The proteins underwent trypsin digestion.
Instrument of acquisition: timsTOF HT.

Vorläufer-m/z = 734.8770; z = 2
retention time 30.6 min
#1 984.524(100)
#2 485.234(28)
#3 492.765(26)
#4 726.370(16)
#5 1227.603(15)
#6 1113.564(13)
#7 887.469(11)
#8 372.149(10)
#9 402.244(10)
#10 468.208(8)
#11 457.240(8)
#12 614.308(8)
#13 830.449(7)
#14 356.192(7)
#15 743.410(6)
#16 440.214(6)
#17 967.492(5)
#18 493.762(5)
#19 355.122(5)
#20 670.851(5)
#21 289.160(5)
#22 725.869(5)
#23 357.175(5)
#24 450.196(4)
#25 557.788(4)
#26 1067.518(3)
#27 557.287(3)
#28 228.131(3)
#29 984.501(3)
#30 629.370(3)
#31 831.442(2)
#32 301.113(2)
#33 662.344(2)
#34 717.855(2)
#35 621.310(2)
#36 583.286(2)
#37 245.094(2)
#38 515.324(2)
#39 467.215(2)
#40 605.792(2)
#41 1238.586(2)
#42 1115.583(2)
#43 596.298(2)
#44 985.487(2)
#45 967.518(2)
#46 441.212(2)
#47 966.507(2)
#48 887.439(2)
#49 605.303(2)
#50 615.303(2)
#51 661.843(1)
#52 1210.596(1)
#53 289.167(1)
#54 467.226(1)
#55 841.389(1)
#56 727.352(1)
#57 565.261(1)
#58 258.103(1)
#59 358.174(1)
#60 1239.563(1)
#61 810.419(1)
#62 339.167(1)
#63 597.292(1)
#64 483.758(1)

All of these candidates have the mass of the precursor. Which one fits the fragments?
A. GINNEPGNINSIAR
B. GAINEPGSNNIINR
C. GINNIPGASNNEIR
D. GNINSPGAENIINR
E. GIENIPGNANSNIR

GAINEPGSNNIINR, labeled B. Count of matched b and y ions: 0 for A, 17 for B, 0 for C, 6 for D and 2 for E.

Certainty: 99%
Peaks accounted for:
289.160 y2
402.244 y3
515.324 y4
629.370 y5
743.410 y6
830.449 y7
887.469 y8
984.524 y9
492.765 y9^2
1113.564 y10
557.287 y10^2
1227.603 y11
614.308 y11^2
670.851 y12^2
356.192 b4
485.234 b5
1067.518 b11
966.507 y9-H2O
967.492 y9-NH3
483.758 y9-H2O^2
1210.596 y11-NH3
605.303 y11-H2O^2
605.792 y11-NH3^2
661.843 y12-H2O^2
662.344 y12-NH3^2
339.167 b4-NH3
467.226 b5-H2O
468.208 b5-NH3
565.261 b6-NH3
621.310 b7-H2O
457.240 a5
725.869 p-H2O^2
726.370 p-NH3^2
357.175 internal-INE
583.286 internal-PGSNNI
557.788 y10^2+i
967.518 y9-H2O+i